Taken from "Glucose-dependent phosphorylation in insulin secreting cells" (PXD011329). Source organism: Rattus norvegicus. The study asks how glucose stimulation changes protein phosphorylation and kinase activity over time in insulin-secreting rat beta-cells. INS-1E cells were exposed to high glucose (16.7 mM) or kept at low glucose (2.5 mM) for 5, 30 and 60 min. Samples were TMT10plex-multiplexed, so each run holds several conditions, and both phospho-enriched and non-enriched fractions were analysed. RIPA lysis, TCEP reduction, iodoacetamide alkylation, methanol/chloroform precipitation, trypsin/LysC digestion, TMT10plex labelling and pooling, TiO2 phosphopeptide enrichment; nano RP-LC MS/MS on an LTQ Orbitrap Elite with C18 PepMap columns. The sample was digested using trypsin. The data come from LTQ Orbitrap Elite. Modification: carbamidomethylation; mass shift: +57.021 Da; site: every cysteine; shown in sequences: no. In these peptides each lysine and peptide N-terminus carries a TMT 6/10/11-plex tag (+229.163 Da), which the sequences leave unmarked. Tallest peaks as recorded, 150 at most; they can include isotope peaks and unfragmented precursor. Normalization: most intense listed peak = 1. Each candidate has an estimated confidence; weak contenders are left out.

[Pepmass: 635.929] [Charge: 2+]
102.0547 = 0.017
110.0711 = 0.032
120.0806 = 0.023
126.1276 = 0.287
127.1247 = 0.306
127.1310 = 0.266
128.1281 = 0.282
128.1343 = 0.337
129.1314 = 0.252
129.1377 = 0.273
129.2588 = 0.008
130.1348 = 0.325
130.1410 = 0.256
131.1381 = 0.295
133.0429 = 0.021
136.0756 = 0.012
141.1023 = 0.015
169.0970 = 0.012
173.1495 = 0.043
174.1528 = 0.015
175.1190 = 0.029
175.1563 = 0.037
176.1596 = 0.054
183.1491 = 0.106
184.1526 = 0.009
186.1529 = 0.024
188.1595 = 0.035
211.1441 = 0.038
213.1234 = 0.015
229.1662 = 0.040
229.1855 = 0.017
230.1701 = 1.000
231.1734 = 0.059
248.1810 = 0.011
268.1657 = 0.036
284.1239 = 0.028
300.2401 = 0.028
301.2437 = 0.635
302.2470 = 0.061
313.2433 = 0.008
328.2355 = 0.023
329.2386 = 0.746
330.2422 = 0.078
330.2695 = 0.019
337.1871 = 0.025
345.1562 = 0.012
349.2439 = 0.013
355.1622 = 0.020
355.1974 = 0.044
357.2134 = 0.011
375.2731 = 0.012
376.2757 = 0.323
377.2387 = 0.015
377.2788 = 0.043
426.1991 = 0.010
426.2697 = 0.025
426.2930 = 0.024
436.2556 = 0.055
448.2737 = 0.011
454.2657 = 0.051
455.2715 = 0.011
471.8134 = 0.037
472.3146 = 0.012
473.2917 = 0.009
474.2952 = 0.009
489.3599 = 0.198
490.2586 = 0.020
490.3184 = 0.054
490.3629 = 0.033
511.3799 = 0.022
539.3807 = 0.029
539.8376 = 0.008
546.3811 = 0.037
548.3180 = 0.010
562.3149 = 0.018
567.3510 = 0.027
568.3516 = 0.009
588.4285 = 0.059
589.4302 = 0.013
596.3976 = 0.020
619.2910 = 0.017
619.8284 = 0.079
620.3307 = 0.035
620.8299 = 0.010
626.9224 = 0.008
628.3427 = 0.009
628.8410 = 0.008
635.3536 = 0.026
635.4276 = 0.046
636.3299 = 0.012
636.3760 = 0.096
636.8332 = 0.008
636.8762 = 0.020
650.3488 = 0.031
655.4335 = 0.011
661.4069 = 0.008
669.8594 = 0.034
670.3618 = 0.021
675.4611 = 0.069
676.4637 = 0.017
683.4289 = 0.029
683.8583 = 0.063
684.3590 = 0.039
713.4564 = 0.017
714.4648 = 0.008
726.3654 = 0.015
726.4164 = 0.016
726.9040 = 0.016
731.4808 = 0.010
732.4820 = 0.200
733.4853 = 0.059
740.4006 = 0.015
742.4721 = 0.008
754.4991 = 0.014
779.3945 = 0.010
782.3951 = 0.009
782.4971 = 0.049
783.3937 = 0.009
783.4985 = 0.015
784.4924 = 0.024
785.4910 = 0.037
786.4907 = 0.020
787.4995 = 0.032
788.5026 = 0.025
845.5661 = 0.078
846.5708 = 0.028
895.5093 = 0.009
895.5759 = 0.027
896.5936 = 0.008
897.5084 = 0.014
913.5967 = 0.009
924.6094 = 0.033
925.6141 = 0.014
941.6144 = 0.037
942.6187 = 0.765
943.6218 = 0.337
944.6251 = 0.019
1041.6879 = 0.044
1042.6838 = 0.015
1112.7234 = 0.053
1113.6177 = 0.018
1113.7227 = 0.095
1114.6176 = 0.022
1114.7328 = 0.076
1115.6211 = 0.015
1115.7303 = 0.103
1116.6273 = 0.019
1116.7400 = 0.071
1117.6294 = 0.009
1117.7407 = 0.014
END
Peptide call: VPLGSVIK (confident)
Mods: only the fixed ones
Formula: C54[13C]8H109N11[15N]2O14
Share of listed intensity explained: 78%
Backbone bonds with an ion: 7 of 7
Taxon: Rattus norvegicus
Explained peaks: 376.28 is y1 +K; 489.36 is y2 +I; 588.43 is y3 +V; 675.46 is y4 +S; 732.48 is y5 +G; 845.57 is y6 +L; 942.62 is y7 +P; 471.81 is y7²⁺; 329.24 is b1 +V; 426.29 is b2 +P; 539.38 is b3 +L; 596.40 is b4 +G; 683.43 is b5 +S; 782.50 is b6 +V; 895.58 is b7 +I; 924.61 is y7-H2O; 301.24 is a1; 511.38 is a3; 655.43 is a5; 754.50 is a6; 626.92 is precursor-H2O²⁺; 183.15 is int. PL-CO; 211.14 is int. PL; 268.17 is int. PLG; 355.20 is int. PLGS; 357.21 is int. LGSV; 454.27 is int. PLGSV; 567.35 is int. PLGSVI; 230.17 is cleaved tag; 126.13 is reporter; 127.12 is reporter; 127.13 is reporter; 128.13 is reporter; 128.13 is reporter; 129.13 is reporter; 129.14 is reporter; 130.13 is reporter; 130.14 is reporter; 131.14 is reporter; 184.15 is int. PL-CO iso1; 231.17 is cleaved tag iso1; 302.25 is a1 iso1; 330.24 is b1 iso1; 377.28 is y1 iso1; 455.27 is int. PLGSV iso1; 472.31 is y7²⁺ iso1; 490.36 is y2 iso1; 568.35 is int. PLGSVI iso1; 589.43 is y3 iso1; 676.46 is y4 iso1; 733.49 is y5 iso1; 783.50 is b6 iso1; 846.57 is y6 iso1; 925.61 is y7-H2O iso1; 943.62 is y7 iso1; 944.63 is y7 iso2